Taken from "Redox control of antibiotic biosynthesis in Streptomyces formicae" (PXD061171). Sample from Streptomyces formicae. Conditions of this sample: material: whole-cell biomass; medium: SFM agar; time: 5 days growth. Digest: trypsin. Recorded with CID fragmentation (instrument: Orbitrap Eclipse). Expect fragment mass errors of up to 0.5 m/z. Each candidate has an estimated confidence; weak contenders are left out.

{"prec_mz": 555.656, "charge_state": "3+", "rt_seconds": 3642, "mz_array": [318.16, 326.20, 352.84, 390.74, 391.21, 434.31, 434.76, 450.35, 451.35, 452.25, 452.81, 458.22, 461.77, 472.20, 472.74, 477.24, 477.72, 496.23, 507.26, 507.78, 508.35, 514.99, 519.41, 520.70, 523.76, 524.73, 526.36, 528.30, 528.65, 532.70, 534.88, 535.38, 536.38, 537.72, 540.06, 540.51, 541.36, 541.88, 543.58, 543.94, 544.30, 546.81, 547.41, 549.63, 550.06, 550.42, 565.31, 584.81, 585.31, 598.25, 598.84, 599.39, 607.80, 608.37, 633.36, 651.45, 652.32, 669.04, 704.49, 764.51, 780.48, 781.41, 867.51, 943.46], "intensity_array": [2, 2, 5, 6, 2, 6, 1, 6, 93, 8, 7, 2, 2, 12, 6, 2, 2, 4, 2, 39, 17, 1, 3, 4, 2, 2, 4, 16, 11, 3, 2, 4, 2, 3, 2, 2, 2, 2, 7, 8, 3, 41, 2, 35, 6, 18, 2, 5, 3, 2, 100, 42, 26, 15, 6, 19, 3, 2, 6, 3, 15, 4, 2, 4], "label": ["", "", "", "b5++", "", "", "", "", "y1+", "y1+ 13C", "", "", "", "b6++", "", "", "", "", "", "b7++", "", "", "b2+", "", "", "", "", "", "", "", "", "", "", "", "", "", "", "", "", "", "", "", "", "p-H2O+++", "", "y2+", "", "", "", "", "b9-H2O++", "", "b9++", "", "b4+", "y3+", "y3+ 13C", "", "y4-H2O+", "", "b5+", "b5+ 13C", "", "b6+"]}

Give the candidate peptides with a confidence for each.
[+304.2071]-TIGGM[+15.9949]YATVK[+304.2071] (99%)

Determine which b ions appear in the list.
b2, b4, b5, b6, b7 and b9.

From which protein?
Preprotein translocase subunit YajC (KY5_1301c, A0A291Q3N5), residues 45 to 54.

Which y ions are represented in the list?
y1, y2 and y3.